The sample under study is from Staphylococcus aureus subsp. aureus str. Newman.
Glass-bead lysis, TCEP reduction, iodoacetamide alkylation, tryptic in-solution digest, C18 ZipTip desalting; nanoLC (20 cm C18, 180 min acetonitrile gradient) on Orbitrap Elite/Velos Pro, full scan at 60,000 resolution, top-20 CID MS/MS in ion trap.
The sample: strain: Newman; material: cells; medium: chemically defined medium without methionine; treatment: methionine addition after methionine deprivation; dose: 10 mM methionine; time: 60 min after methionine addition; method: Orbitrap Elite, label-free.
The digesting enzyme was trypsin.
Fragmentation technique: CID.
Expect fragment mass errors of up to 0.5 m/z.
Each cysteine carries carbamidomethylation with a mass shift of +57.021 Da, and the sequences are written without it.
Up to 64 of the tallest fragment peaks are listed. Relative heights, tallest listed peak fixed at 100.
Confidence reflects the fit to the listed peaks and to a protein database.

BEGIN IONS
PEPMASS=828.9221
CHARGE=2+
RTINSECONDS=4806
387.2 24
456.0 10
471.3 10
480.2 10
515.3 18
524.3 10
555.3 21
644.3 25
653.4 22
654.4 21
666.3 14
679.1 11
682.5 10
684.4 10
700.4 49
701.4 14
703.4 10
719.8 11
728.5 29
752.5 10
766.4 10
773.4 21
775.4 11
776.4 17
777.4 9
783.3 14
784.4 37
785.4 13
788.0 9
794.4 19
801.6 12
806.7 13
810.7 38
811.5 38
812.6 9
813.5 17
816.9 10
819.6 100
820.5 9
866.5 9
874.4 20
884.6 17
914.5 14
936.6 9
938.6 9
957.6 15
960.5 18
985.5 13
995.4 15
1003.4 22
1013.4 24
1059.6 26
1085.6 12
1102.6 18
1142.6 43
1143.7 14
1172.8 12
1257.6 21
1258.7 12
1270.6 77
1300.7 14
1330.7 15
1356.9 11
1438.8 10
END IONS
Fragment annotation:
m/z 387.2: y4
m/z 515.3: y5
m/z 555.3: b5
m/z 644.3: y6
m/z 654.4: b6
m/z 766.4: b7-NH3
m/z 773.4: y7
m/z 783.3: b7
m/z 784.4: b14++
m/z 819.6: prec-H2O++
m/z 866.5: b8-H2O
m/z 874.4: y8
m/z 884.6: b8
m/z 985.5: y9-H2O or a9
m/z 995.4: b9-H2O
m/z 1003.4: y9
m/z 1013.4: b9
m/z 1102.6: y10
m/z 1142.6: b10
m/z 1143.7: b10 M+1
m/z 1270.6: b11
m/z 1330.7: y12
m/z 1438.8: b13
Best match: NLVEVVETEEKPAEA
Probability correct: 99%
Not ruled out: none found
Theoretical neutral mass: 1655.8254 Da; Precursor mass error: +2.6 ppm; Cleavages seen: 10 of 14; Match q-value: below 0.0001; Protein: Uncharacterized protein (NWMN_1782, A0A0H3K9A5); Measured neutral mass: 1655.830 Da; Residues the ladder does not order: N1-V3, E4-V5, P12-A13